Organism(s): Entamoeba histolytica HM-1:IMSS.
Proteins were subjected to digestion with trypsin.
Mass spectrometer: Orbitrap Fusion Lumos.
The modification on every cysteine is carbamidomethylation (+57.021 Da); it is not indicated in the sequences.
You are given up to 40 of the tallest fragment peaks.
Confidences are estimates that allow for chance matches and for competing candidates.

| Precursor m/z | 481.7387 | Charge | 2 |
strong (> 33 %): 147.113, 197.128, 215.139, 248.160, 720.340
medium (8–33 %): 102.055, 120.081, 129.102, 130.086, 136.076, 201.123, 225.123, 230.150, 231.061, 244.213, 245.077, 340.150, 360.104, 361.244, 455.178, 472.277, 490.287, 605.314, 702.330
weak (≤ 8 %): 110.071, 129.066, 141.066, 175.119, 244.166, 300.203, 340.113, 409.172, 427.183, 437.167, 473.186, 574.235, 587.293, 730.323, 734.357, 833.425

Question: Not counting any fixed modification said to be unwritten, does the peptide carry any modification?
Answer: Negative.

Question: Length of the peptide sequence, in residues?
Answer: 8 residues in total.

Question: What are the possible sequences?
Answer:
1. ELDDEITK (confidence 99%)

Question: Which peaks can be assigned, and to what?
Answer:
- a1, 102.055
- y1-18, 129.102
- y1-17, 130.086
- y1, 147.113
- a2, 215.139
- b2-18, 225.123
- y2-18, 230.150
- internal DD, 231.061
- internal DE, 245.077
- y2, 248.160
- b3-18, 340.150
- internal DDE, 360.104
- y3, 361.244
- b4-18, 455.178
- y4-18, 472.277
- b4, 473.186
- y4, 490.287
- y5, 605.314
- y6-18, 702.330
- y6, 720.340
- y7, 833.425

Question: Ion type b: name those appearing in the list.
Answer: b4.

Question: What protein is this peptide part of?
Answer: Myosin heavy chain (EHI_110180, C4LU72), residues 1171 to 1178.

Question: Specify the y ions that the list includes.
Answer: y1, y2, y3, y4, y5, y6 and y7.